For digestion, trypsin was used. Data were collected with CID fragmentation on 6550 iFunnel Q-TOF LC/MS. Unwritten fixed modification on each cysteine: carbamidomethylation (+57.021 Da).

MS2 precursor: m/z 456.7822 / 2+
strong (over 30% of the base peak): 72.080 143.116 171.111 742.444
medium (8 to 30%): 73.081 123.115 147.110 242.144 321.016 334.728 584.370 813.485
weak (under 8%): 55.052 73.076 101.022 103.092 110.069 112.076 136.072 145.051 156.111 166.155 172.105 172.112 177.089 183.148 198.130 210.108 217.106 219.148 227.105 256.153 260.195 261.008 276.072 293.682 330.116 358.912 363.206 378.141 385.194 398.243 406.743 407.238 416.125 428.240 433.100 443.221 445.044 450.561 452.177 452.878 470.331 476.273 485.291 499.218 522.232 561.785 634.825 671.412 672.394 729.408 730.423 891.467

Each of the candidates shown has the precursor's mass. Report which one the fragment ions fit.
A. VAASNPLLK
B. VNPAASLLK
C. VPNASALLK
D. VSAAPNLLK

Best fit: A
Matches among the b and y ions: 10 for A, 4 for B, 4 for C and 5 for D.

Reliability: 0.99
Ions assigned: 72.080 (imm V), 143.116 (a2), 147.110 (y1), 171.111 (b2), 242.144 (b3), 260.195 (y2), 363.206 (y7-NH3^2), 398.243 (y8-H2O^2), 407.238 (y8^2), 443.221 (b5), 470.331 (y4), 584.370 (y5), 671.412 (y6), 742.444 (y7), 813.485 (y8)